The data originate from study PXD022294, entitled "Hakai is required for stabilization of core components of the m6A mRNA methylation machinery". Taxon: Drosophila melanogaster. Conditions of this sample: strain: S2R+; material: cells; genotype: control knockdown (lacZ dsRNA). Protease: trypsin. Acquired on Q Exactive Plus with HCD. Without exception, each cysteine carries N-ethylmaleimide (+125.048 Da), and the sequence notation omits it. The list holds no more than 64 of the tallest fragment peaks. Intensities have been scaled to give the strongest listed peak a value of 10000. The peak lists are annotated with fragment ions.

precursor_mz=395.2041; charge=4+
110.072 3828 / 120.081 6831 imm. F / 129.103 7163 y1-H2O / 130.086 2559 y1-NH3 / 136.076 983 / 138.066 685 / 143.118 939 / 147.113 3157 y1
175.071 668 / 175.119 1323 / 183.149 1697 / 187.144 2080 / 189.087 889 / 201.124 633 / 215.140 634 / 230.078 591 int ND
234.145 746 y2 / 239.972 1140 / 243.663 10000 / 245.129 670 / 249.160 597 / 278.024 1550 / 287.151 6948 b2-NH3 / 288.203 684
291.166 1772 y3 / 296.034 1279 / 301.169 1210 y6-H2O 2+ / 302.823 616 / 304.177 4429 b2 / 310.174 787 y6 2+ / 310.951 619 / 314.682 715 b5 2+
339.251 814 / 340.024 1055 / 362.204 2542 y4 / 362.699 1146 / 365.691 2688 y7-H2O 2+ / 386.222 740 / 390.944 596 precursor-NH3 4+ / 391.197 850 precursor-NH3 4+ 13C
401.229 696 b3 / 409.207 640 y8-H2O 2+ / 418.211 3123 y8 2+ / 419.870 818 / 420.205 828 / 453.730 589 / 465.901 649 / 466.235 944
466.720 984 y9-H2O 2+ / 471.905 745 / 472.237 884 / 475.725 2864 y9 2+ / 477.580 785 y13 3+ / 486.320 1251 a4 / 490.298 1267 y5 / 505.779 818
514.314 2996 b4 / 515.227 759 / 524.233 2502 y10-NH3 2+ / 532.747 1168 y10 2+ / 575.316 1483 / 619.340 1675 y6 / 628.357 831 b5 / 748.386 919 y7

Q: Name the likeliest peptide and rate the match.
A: FRPLNDSEEKAGSK - 99%

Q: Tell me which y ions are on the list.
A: y1, y2, y3, y4, y5, y6, y7, y8, y9, y10 and y13.